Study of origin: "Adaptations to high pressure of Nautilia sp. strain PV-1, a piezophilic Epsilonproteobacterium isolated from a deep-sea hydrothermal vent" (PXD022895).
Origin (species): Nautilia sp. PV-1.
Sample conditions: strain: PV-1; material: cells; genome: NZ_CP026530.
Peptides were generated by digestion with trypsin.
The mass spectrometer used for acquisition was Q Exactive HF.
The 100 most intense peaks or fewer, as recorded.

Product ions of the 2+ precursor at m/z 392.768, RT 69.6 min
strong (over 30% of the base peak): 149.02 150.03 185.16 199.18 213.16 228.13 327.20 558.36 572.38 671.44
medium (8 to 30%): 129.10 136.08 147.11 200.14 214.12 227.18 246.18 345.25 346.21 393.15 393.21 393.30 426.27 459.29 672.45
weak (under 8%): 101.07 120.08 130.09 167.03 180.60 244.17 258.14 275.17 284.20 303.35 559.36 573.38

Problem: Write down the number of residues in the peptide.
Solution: Its length is 7 residues.

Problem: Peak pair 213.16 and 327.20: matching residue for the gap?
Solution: Taking the difference yields 114.04, in agreement with asparagine (N), residue mass 114.04.

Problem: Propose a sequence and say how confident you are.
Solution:
* IVNIVVK [0.98]

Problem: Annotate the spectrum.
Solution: 129.10 y1-H2O, 130.09 y1-NH3, 147.11 y1, 185.16 a2, 200.14 int(NI-CO), 213.16 b2, 214.12 int(VN), 228.13 int(NI), 246.18 y2, 327.20 b3, 345.25 y3, 426.27 int(VNIV), 572.38 y5, 573.38 y5 M+1, 671.44 y6, 672.45 y6 M+1

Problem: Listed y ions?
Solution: y1, y2, y3, y5 and y6.